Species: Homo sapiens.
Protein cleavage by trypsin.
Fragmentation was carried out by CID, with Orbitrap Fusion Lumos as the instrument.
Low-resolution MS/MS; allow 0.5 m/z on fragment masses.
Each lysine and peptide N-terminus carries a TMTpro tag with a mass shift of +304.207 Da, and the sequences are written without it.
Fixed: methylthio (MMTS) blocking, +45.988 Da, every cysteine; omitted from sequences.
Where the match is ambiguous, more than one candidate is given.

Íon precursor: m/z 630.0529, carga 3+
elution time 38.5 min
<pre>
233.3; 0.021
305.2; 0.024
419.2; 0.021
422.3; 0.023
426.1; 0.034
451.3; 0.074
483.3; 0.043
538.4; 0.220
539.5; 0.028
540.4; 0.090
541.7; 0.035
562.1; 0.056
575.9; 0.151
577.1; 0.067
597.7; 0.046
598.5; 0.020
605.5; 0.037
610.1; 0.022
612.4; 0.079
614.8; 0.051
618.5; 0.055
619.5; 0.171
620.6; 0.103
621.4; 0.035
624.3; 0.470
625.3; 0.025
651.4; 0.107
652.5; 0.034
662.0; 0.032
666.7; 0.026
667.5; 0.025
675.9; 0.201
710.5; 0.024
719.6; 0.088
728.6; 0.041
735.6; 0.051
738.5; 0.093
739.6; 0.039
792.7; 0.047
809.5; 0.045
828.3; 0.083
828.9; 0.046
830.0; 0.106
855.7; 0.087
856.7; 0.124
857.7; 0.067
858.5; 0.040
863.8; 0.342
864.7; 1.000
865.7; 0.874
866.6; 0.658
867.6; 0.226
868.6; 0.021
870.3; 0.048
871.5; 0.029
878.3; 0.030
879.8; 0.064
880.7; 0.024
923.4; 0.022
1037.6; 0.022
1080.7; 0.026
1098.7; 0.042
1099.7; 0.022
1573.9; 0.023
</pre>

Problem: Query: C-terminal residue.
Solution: Lysine, symbol K.

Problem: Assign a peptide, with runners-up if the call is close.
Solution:
- NKNNASLSK, very strong, 99%

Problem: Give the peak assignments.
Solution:
451.3  y_1
538.4  y_2
651.4  y_3
738.5  y_4
809.5  y_5
923.4  y_6
1037.6  y_7
735.6  y_8²⁺
419.2  b_1
483.3  b_3²⁺
540.4  b_4²⁺
575.9  b_5²⁺
619.5  b_6²⁺
675.9  b_7²⁺
719.6  b_8²⁺
624.3  precursor-H2O³⁺
539.5  y_2+i
652.5  y_3+i
739.6  y_4+i

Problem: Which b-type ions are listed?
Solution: b1, b3, b4, b5, b6, b7 and b8.

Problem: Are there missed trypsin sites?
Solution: Missed cleavage count: 1; located after K2.

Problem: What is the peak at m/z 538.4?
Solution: The ion at m/z 538.4 is y_2, corresponding to the last 2 residues (SK), charge 1+.

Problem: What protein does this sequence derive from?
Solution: GRB10-interacting GYF protein 2 (GIGYF2, Q6Y7W6), residues 1095 to 1103.